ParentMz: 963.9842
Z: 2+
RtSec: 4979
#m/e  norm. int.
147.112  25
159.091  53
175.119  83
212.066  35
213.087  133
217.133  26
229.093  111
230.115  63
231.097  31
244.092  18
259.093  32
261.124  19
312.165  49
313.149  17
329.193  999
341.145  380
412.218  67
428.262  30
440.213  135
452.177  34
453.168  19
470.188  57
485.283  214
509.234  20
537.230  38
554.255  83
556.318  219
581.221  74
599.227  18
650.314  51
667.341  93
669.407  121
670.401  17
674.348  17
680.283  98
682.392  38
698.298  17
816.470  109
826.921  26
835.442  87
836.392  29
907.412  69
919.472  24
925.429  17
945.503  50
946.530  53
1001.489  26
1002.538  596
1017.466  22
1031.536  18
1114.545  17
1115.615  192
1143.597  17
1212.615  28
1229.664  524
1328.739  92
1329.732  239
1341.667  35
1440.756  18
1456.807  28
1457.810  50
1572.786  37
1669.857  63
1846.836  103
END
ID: EEPDQVNLGEFLAGVPGR (99%)
Modified residues: none
Precursor mass error: +2.9 ppm
Bond coverage: 14 of 17
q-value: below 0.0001
From protein: HECT-type E3 ubiquitin transferase (SMACR_00686, A0A8S8ZV61)
Position in protein: 784-801
Species: Sordaria macrospora
Order not fixed by the main ion series: P3-D4, P16-G17
Interpreted peaks: 329.193 [y3]; 1002.538 [y10]; 1229.664 [y12]; 341.145 [int PDQ]; 556.318 [y6]; 485.283 [y5]; 1115.615 [y11]; 440.213 [int PDQV]; 213.087 [int PD]; 669.407 [y7]; 816.470 [y8]; 680.283 [b6-H2O]; 667.341 [int PDQVNL]; 1328.739 [y13]; 554.255 [int PDQVN]; 175.119 [y1]; 581.221 [b5-H2O]; 907.412 [b8-H2O]; 470.188 [int EPDQ]; 945.503 [y9]; 312.165 [y3-NH3]; 259.093 [b2]; 231.097 [a2]; 428.262 [y4]; 1212.615 [y12-NH3]; 1456.807 [y14]; 453.168 [b4-H2O]; 244.092 [int DQ]; 599.227 [b5]; 698.298 [b6]; 925.429 [b8]

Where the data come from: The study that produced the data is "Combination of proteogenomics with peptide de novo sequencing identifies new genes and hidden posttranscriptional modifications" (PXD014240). The sample analysed here came from Sordaria macrospora. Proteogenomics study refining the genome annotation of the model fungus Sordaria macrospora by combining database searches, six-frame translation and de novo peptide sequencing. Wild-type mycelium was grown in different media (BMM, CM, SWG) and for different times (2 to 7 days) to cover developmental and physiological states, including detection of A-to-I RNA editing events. Experimental condition: strain: R19027 (wild type); genotype: wild type; genome: PRJNA391581; material: mycelium; time: 7 days; medium: BMM liquid medium; method: trypsin digestion, pH 8. Digest: trypsin.